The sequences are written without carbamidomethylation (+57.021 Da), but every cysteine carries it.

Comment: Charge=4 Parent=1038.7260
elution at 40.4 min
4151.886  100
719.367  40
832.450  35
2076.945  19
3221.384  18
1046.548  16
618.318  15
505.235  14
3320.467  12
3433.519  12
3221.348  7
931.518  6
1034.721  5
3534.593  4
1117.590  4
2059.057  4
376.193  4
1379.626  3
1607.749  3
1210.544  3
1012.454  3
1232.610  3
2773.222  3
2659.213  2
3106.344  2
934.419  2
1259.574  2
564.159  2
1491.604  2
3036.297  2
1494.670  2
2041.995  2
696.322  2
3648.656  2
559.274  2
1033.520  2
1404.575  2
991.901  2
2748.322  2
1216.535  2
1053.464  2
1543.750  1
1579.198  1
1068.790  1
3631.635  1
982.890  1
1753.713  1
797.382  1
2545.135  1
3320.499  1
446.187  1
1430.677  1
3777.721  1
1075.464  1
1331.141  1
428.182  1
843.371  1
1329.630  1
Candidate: DTTQIHTHM(+15.99)CYSNFNDIIHSIIDM(+15.99)DADVITIENSR
How sure: very high, 99%
Modifications: oxidation on M9 and oxidation on M24; Elemental formula: C174H271N49O63S3; Theoretical neutral mass: 4150.8670 Da; Precursor mass error: +1.9 ppm; Explained intensity: 81%; Observed mass: 4150.875 Da; Residues whose order the peaks leave open: D1-Q4, M9-Y11, N13-S20, N33-R35
Peak assignments: {"y3": 376.19, "b4-H2O": 428.18, "b4": 446.19, "y4": 505.24, "b5": 559.27, "y5": 618.32, "b6": 696.32, "y6": 719.37, "b7": 797.38, "y7": 832.45, "y8": 931.52, "b8": 934.42, "b16-NH3^2": 982.89, "b25^3": 1012.45, "y9": 1046.55, "y10": 1117.59, "b20^2": 1216.54, "y11": 1232.61, "b32^3": 1259.57, "b22^2": 1329.63, "y23^2": 1331.14, "y12": 1379.63, "b11": 1404.58, "y13-CH4SO": 1430.68, "b12": 1491.60, "y13": 1494.67, "y14-CH4SO": 1543.75, "y14": 1607.75, "b21": 2545.14, "y24": 2748.32, "b23": 2773.22, "b26": 3106.34, "b27": 3221.35, "b28": 3320.47, "b29": 3433.52, "b30": 3534.59, "precursor": 4151.89}

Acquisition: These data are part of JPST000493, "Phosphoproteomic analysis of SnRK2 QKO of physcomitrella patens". Conditions of this sample: organism: Physcomitrella patens. Enzyme used for proteolysis: trypsin. The instrument in this experiment was TripleTOF 5600.